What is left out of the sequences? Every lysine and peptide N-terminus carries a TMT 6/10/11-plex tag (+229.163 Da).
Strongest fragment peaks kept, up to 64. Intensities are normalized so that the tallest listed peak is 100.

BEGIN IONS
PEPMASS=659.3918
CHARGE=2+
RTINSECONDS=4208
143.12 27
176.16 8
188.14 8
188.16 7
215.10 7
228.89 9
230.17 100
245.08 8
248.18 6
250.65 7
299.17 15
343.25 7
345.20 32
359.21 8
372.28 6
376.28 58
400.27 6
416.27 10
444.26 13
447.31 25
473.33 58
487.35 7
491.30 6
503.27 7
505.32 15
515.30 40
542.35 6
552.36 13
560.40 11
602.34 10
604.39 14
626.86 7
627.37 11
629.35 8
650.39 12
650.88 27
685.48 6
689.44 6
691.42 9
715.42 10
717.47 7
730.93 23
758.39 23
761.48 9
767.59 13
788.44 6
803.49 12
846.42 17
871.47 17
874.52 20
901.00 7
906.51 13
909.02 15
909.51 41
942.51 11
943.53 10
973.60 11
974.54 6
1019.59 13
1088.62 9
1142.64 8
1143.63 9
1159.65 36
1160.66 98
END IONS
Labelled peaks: y1 376.28; y2 447.31; y3 560.40; y4 689.44; y5 803.49; y6 874.52; b1 345.20; b2 444.26; b3 515.30; b4 629.35; b5 758.39; b6 871.47; b7 942.51; a2 416.27; prec-H2O^2+ 650.39; prec-NH3^2+ 650.88; cleaved tag 230.17
Call: DVANEIAK
Match probability: 0.99
Not ruled out: none found
PTMs: only the fixed ones | Monoisotopic mass: 1316.7706 Da | Precursor error: -1.1 ppm | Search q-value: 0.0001 | Observed mass: 1316.769 Da | Residues whose order the peaks leave open: none

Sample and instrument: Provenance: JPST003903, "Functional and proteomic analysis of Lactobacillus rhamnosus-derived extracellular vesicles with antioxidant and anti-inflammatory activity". Source species: Lacticaseibacillus rhamnosus. Conditions of this sample: strain: BS-Pro-8 (KCTC 15876BP); material: bacterial vesicles (extracellular vesicles and cell-derived vesicles, pooled); method: TMT 6-plex, nano-LC C18, Orbitrap Exploris 480; tmt channels: extracellular vesicles and cell-derived vesicles. The peptides come from proteins digested with trypsin. Fragment ions were generated by HCD.